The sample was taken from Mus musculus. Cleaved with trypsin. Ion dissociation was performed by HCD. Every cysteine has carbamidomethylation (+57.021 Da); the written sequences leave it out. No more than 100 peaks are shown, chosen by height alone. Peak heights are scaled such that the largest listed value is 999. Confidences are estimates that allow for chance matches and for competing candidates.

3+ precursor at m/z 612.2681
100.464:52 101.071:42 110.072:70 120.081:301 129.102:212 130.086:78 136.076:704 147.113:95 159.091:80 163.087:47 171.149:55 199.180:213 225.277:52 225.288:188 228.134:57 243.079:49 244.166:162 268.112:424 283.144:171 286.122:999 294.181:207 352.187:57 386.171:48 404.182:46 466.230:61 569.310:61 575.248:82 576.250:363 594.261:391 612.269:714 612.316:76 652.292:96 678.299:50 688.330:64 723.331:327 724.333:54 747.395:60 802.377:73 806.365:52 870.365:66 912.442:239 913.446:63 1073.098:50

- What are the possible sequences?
  LNM(+15.99)EAINYM(+15.99)AADGDFK
Probability correct: 99%

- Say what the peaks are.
  120.08: immonium F, 129.10: y1-H2O, 130.09: y1-NH3, 136.08: immonium Y, 147.11: y1, 228.13: b2, 294.18: y2, 466.23: y4, 575.25: b5, 612.27: parent^3, 652.29: y6, 688.33: b6, 723.33: y7, 724.33: y7 13C, 802.38: b7, 806.37: y8-CH4SO, 870.37: y8